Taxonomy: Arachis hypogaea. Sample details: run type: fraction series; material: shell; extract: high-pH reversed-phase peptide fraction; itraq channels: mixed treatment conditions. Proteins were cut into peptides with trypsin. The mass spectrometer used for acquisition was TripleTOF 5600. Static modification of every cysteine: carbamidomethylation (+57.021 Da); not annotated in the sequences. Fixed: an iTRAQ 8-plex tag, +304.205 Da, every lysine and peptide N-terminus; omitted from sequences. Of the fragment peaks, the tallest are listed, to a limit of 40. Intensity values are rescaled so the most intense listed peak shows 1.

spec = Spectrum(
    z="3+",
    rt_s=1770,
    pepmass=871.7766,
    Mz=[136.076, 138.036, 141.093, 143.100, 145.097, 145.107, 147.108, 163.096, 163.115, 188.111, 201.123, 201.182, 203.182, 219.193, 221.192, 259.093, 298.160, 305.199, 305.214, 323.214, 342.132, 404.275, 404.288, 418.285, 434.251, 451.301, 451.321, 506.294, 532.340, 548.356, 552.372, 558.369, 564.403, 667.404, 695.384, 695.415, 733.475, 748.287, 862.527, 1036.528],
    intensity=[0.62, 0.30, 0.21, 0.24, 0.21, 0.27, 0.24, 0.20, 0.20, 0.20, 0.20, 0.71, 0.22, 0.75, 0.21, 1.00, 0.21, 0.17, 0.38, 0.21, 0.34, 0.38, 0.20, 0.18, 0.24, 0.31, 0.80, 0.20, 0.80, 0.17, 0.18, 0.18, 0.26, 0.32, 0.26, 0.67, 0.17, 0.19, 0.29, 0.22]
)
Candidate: VQYPEDYQDLSYEDLK
Estimated confidence: probable
PTMs: only the fixed ones | Elemental formula: C104[13C]14H177N25[15N]2O39 | Precursor error: -1.1 ppm | Matched intensity: 37% | Bond coverage: 6 of 15 | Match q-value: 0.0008 | Order not shown by the fragments: P4-D6, Y7-D14
Ions assigned:
136.076,imm Y
305.214,whole tag
342.132,PED internal
404.275,b1
451.321,y1
532.340,b2
564.403,y2
667.404,a3
695.415,b3
1036.528,b6